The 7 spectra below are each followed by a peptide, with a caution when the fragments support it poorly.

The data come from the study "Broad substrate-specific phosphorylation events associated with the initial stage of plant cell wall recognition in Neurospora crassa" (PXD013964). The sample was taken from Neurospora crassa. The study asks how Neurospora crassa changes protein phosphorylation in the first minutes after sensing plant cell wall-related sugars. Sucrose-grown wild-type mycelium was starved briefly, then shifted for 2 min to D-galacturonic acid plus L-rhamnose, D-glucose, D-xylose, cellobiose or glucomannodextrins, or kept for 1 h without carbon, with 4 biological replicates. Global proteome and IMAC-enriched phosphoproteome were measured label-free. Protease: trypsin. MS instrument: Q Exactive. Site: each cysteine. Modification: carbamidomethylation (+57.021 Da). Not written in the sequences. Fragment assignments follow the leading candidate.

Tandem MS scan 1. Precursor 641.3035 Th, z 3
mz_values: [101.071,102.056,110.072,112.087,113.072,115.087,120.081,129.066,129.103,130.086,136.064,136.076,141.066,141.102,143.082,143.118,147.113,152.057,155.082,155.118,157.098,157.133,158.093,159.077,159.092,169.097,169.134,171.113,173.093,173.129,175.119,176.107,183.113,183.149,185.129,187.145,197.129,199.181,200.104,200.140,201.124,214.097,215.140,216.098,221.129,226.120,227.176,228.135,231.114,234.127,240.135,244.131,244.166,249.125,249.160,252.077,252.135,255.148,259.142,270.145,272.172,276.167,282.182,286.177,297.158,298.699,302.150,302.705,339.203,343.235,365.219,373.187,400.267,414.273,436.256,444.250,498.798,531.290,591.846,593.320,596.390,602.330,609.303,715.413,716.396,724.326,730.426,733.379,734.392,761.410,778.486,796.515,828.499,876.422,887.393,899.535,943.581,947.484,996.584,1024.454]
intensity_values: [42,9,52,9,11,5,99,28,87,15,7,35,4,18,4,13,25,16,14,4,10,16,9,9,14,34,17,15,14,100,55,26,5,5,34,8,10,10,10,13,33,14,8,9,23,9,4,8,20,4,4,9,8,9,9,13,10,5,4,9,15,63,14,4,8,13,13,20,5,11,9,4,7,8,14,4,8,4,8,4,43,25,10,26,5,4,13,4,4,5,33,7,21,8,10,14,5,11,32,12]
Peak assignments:
- 175.12: y1 +R
- 272.17: y2 +P
- 400.27: y3 +K
- 596.39: y5 +PV
- 298.70: y5++
- 796.52: y7 +SI
- 943.58: y8 +F
- 734.39: y13++
- 129.07: b2 +GA
- 200.10: b3 +A
- 158.09: y1-NH3
- 255.15: y2-NH3
- 778.49: y7-H2O
- 101.07: a2
- 110.07: immonium H
- 112.09: immonium R-NH3
- 120.08: immonium F
Likeliest peptide: GAAS[Phospho]SNTGDHFSIPVKPR with an M+1 precursor (tentative, 45%); GAASS[Phospho]NTGDHFSIPVKPR with an M+1 precursor (tentative, 40%)
Observed mass: 1920.889 Da (M+1 peak)

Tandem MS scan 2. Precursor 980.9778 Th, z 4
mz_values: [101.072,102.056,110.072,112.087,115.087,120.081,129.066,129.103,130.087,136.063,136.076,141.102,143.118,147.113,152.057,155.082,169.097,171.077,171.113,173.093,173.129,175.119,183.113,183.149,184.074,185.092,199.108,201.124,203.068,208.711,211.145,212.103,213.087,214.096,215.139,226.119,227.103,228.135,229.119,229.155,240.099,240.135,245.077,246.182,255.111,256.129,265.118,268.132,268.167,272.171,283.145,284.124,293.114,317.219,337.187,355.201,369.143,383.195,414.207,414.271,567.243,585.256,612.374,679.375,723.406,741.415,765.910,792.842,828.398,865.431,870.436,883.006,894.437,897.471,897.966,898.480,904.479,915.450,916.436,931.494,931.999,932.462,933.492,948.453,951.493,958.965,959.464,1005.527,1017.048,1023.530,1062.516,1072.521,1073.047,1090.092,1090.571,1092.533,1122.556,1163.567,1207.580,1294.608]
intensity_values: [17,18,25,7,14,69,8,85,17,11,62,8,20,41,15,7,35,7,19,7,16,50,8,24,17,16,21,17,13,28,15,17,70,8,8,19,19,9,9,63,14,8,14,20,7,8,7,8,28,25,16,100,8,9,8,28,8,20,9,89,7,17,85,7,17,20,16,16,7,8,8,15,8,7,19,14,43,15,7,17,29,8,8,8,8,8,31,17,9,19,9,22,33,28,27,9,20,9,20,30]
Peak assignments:
- 147.11: y1 +K
- 246.18: y2 +V
- 317.22: y3 +A
- 414.27: y4 +P
- 612.37: y6 +PT
- 741.42: y7 +E
- 904.48: y8 +Y
- 1005.53: y9 +T
- 1207.58: y11 +DS
- 1294.61: y12 +S
- 894.44: b15++
- 958.97: b16++ +E
- 1072.52: b19++ +VAG
- 129.10: y1-H2O
- 130.09: y1-NH3
- 229.16: y2-NH3
- 723.41: y7-H2O
- 679.38: b6-H3PO4
- 828.40: b14-NH3++
- 1023.53: b19-H3PO4++
- 228.14: int VAG
- 268.17: int PAV
- 284.12: int PDA
- 383.20: int VPDA
- 585.26: int PDAVSD
- 101.07: immonium Q
- 102.06: immonium E
- 112.09: immonium R-NH3
- 136.08: immonium Y
- 959.46: b16++ M+1
Likeliest peptide: IKQEPT[Phospho]PERELGTIDEVAGVPDAVSDSTYEPTPAVK with an M+2 precursor (fair, 75%); IKQEPTPERELGT[Phospho]IDEVAGVPDAVSDSTYEPTPAVK with an M+2 precursor (speculative, 10%)
Observed mass: 3919.882 Da (M+2 peak)

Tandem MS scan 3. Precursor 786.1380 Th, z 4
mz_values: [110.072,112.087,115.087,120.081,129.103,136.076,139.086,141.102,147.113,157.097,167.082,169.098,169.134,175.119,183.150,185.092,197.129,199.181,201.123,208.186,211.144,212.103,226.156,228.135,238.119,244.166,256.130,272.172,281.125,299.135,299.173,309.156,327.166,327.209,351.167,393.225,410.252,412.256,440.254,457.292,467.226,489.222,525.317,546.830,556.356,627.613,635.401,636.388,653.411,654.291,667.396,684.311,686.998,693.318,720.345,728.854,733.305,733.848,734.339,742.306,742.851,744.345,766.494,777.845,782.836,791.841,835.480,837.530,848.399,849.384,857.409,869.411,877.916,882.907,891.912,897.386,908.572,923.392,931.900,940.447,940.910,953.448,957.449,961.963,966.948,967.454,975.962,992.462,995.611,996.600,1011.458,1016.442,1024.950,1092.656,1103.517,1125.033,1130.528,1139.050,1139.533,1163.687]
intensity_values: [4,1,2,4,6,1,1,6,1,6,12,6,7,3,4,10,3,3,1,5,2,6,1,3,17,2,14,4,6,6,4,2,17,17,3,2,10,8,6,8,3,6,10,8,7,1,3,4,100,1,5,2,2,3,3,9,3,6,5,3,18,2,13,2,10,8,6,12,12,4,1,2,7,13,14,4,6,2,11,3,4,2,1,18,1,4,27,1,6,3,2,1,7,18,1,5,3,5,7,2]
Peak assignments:
- 147.11: y1 +K
- 244.17: y2 +P
- 457.29: y4 +GR
- 556.36: y5 +V
- 653.41: y6 +P
- 327.21: y6++
- 766.49: y7 +L
- 837.53: y8 +A
- 908.57: y9 +A
- 995.61: y10 +S
- 1092.66: y11 +P
- 546.83: y11++
- 1163.69: y12 +A
- 489.22: b4
- 1130.53: b10
- 742.31: b13++ +EGS[Phospho]
- 791.84: b14++ +V
- 897.39: b16++ +PN
- 940.91: b17++ +S
- 627.61: b17+++
- 1024.95: b19++ +PA
- 129.10: y1-H2O
- 226.16: y2-H2O
- 636.39: y6-NH3
- 693.32: b13-H3PO4++
- 733.31: b13-H2O++
- 742.85: b14-H3PO4++
- 782.84: b14-H2O++
- 848.40: b16-H3PO4++
- 891.91: b17-H3PO4++
- 931.90: b17-H2O++
- 940.45: b18-H3PO4++
- 975.96: b19-H3PO4++
- 1016.44: b19-NH3++
- 1103.52: b22-H3PO4++
- 1139.05: b23-H3PO4++
- 141.10: int PA-CO
- 157.10: int VG
- 167.08: int SP-H2O
- 169.10: int PA
- 169.13: int VP-CO
- 183.15: int LP-CO
- 185.09: int SP
- 197.13: int VP
- 211.14: int LP
- 212.10: int PN
- 238.12: int SPA-H2O
- 256.13: int SPA
- 281.13: int PNS-H2O
- 299.14: int PNS
- 327.17: int APSA
- 410.25: int PVGR
- 440.25: int PSAAL
- 467.23: int PNSPA
- 112.09: immonium R-NH3
Likeliest peptide: NSMRPATESREGS[Phospho]VPNSPAPSAALPVGRPK with an M+1 precursor (speculative, 30%); NSMRPATES[Phospho]REGSVPNSPAPSAALPVGRPK with an M+1 precursor (speculative, 30%); NSMRPAT[Phospho]ESREGSVPNSPAPSAALPVGRPK with an M+1 precursor (speculative, 30%); NS[Phospho]MRPATESREGSVPNSPAPSAALPVGRPK with an M+1 precursor (speculative, 5%)
Observed mass: 3140.523 Da (M+1 peak)

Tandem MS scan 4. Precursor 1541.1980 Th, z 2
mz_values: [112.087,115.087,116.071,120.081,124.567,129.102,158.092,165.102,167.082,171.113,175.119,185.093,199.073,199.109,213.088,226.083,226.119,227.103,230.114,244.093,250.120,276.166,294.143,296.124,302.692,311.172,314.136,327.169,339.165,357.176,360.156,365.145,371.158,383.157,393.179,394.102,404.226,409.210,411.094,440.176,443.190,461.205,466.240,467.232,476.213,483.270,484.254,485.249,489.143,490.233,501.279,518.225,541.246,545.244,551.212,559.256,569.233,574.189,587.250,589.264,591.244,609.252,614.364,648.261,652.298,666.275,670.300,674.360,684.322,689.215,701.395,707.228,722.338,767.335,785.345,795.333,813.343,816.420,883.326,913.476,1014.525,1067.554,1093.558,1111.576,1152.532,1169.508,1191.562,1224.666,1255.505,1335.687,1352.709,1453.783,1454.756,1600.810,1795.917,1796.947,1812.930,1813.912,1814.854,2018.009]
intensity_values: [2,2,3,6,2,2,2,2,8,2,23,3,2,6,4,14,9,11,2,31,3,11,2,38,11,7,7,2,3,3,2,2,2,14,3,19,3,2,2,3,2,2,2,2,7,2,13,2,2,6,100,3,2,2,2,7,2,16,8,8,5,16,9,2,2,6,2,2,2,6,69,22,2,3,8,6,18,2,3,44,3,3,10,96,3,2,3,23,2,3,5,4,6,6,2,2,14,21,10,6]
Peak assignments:
- 175.12: y1 +R
- 276.17: y2 +T
- 404.23: y3 +Q
- 501.28: y4 +P
- 614.36: y5 +L
- 701.40: y6 +S
- 816.42: y7 +D
- 913.48: y8 +P
- 1014.53: y9 +T
- 1111.58: y10 +P
- 1224.67: y11 +L
- 1352.71: y12 +Q
- 1453.78: y13 +T
- 1812.93: y16 +PDF
- 244.09: b2 +EN
- 357.18: b3 +I
- 670.30: b6 +PES
- 158.09: y1-NH3
- 483.27: y4-H2O
- 484.25: y4-NH3
- 1093.56: y10-H2O
- 1335.69: y12-NH3
- 226.08: b2-H2O
- 339.17: b3-H2O
- 652.30: b6-H2O
- 1169.51: b11-H3PO4
- 167.08: int SP-H2O
- 171.11: int PT-CO
- 185.09: int SP
- 199.11: int PT
- 213.09: int PD
- 226.12: int PQ
- 227.10: int PE
- 230.11: int TQ
- 296.12: int PES-H2O
- 314.14: int PES
- 327.17: int PQT
- 360.16: int FPD
- 394.10: int PT[Phospho]D
- 461.21: int PDFT
- 589.26: int PDFTQ
- 707.23: int PESPT[Phospho]D
- 112.09: immonium R-NH3
- 120.08: immonium F
Likeliest peptide: ENIPESPT[Phospho]DGFPDFTQLPTPDSLPQTR with an M+2 precursor (fair, 70%); ENIPES[Phospho]PTDGFPDFTQLPTPDSLPQTR with an M+2 precursor (speculative, 25%)
Observed mass: 3080.381 Da (M+2 peak)

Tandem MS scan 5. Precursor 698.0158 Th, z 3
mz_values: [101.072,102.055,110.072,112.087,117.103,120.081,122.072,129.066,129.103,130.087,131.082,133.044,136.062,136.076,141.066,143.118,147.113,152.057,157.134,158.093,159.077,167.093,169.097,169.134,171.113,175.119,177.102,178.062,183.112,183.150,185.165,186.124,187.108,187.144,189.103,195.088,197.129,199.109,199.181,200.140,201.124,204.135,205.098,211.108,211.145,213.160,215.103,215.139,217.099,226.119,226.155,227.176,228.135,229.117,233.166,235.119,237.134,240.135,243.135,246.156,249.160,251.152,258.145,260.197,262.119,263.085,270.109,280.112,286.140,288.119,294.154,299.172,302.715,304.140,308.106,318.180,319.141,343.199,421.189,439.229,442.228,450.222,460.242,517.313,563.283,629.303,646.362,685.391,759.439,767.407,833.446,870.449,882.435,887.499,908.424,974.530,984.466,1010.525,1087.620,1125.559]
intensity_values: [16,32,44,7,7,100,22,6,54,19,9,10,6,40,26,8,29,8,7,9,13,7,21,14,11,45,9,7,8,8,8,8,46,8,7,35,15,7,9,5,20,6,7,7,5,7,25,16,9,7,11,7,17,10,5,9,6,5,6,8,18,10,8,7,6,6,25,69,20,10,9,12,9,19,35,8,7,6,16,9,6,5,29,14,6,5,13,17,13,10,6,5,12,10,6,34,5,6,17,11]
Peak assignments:
- 175.12: y1 +R
- 439.23: y3 +TY
- 767.41: y6 +NTI
- 882.44: y7 +D
- 1010.53: y8 +K
- 1125.56: y9 +D
- 563.28: y9++
- 159.08: b2 +GT
- 288.12: b3 +E
- 158.09: y1-NH3
- 318.18: y5-H2O++
- 141.07: b2-H2O
- 270.11: b3-H2O
- 131.08: a2
- 319.14: int GFN
- 343.20: int VDK
- 102.06: immonium E
- 112.09: immonium R-NH3
- 120.08: immonium F
- 136.08: immonium Y
Likeliest peptide: GTEIFGFNVDKDNTITYR with an M+2 precursor (good, 90%)
Matched intensity: 26%
Observed mass: 2091.026 Da (M+2 peak)

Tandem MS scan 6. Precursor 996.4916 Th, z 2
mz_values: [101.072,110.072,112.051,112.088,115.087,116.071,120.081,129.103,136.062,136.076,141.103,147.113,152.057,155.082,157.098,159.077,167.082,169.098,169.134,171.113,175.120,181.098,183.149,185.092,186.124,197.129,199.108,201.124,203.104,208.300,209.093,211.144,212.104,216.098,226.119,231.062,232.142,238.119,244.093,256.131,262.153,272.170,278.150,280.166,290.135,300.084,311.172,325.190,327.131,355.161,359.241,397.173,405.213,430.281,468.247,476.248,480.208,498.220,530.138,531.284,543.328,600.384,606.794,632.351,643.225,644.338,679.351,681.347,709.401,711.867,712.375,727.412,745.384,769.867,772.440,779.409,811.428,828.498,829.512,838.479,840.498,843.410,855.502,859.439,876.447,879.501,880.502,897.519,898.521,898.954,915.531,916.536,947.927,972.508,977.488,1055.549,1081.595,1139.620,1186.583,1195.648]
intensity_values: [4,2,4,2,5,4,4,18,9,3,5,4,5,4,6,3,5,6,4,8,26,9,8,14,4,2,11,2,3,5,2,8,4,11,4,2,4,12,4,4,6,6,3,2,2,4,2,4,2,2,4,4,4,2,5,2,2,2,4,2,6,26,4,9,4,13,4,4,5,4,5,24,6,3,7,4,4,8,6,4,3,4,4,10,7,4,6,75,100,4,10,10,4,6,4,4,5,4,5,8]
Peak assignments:
- 175.12: y1 +R
- 262.15: y2 +S
- 543.33: y5 +PAI
- 727.41: y7 +PS
- 840.50: y8 +I
- 1081.60: y11 +PGS
- 1195.65: y13 +GG
- 203.10: b2 +TT
- 290.14: b3 +S
- 709.40: y7-H2O
- 185.09: b2-H2O
- 112.09: immonium R-NH3
Likeliest peptide: TTSPAS[Phospho]GLGGPGSIPSPAISR with an M+2 precursor (fair, 75%)
Observed mass: 1990.969 Da (M+2 peak)

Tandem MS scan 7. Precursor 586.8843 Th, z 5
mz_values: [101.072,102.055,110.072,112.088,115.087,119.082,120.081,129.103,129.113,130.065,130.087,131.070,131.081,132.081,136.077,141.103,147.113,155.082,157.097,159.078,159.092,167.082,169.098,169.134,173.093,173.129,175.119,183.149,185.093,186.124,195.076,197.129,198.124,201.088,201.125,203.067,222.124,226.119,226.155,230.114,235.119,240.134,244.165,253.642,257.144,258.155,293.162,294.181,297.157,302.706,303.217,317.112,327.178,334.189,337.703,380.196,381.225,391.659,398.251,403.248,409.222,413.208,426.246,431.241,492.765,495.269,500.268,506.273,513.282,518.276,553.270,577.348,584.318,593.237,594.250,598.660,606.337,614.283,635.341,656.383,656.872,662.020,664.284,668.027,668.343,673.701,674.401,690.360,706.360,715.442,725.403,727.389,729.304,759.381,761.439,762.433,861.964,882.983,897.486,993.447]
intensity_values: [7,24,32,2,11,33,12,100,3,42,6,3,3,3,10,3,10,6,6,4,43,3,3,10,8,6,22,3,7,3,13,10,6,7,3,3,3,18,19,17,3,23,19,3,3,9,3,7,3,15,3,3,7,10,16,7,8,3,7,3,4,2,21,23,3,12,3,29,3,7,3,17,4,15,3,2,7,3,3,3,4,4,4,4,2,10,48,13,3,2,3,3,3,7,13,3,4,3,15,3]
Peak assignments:
- 147.11: y1 +K
- 244.17: y2 +P
- 381.23: y3 +H
- 577.35: y5 +PV
- 674.40: y6 +P
- 337.70: y6++
- 761.44: y7 +S
- 258.16: b2 +RT
- 668.34: b12++
- 129.10: y1-H2O
- 130.09: y1-NH3
- 226.16: y2-H2O
- 327.18: b3-H3PO4
- 426.25: b4-H3PO4
- 513.28: b5-H3PO4
- 593.24: b5-H2O
- 257.14: b5-H3PO4++
- 584.32: b6-H3PO4
- 664.28: b6-H2O
- 993.45: b9-H2O
- 727.39: b14-H3PO4++
- 129.11: a1
- 294.18: int PPV
- 317.11: int DNS
- 334.19: int PVH
- 431.24: int PPVH
- 614.28: int PVTDNS
- 102.06: immonium E
- 110.07: immonium H
- 112.09: immonium R-NH3
- 159.09: immonium W
Likeliest peptide: RTS[Phospho]VSAESLKPVTDNSDNWSPPVHPK with an M+2 precursor (fair, 80%); RT[Phospho]SVSAESLKPVTDNSDNWSPPVHPK with an M+2 precursor (speculative, 5%); RTSVS[Phospho]AESLKPVTDNSDNWSPPVHPK with an M+2 precursor (speculative, 5%)
Observed mass: 2929.385 Da (M+2 peak)